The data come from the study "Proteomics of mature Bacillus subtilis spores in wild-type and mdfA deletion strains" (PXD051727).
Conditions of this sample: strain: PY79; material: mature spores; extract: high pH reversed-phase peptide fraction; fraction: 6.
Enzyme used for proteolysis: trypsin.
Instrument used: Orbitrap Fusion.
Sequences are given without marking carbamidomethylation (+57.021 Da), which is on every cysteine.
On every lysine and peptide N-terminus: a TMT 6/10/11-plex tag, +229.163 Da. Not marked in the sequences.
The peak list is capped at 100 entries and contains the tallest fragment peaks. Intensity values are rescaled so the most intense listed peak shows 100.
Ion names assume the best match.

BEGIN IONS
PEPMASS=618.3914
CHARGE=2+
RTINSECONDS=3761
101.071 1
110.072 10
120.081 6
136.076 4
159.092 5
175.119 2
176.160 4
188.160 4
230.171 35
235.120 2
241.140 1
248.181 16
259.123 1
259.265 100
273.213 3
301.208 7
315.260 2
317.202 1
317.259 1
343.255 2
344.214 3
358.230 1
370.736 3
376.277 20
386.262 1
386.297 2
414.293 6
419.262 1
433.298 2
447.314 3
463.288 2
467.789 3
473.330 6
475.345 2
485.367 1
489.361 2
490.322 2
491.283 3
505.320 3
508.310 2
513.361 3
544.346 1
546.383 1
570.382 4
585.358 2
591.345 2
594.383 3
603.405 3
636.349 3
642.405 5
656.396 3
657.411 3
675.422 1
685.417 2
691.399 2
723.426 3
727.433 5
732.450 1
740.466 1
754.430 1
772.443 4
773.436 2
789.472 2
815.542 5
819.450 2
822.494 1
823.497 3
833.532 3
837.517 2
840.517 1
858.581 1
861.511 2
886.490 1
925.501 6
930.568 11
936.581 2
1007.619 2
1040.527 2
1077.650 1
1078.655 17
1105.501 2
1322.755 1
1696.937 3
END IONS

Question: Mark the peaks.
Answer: [(376.277, "y1 +K"), (447.314, "y2 +A"), (594.383, "y3 +F"), (723.426, "y4 +E"), (822.494, "y5 +V"), (301.208, "b1 +A"), (414.293, "b2 +L"), (513.361, "b3 +V"), (642.405, "b4 +E"), (789.472, "b5 +F"), (273.213, "a1"), (386.297, "a2"), (485.367, "a3"), (120.081, "F immonium"), (230.171, "cleaved tag")]

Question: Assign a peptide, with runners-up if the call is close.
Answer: ALVEFAK (99%)

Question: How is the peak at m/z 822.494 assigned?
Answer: The signal at m/z 822.494 corresponds to y5, namely the last 5 residues (VEFAK), charge 1+.